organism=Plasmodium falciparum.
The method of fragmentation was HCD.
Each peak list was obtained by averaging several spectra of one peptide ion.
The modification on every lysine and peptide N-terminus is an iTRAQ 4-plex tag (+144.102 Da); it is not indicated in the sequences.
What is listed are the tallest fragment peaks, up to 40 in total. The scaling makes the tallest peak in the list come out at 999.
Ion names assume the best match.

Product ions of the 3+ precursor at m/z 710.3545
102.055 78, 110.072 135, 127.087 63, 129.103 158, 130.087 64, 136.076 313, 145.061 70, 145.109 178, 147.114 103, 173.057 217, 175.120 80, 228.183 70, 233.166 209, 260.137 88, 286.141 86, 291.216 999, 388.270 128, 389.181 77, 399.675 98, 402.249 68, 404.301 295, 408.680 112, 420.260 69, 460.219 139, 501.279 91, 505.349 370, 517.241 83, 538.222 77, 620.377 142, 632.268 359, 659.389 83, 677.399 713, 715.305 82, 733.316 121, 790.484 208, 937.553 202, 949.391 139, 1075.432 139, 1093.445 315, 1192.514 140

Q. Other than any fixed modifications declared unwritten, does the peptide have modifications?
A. No.

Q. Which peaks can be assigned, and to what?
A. 291.216 = y1 +K, 404.301 = y2 +L, 505.349 = y3 +T, 620.377 = y4 +D, 677.399 = y5 +G, 790.484 = y6 +I, 937.553 = y7 +F, 260.137 = b1 +D, 389.181 = b2 +E, 460.219 = b3 +A, 517.241 = b4 +G, 632.268 = b5 +D, 733.316 = b6 +T, 949.391 = b8 +TD, 1093.445 = b10 +SG, 1192.514 = b11 +V, 659.389 = y5-H2O, 715.305 = b6-H2O, 1075.432 = b10-H2O, 145.061 = internal SG, 173.057 = internal GD, 286.141 = internal IGD, 102.055 = E immonium, 145.109 = cleaved tag

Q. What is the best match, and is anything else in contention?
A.
  DEAGDTTDSGVFIGDTLK 99%

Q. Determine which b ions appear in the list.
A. b1, b2, b3, b4, b5, b6, b8, b10 and b11.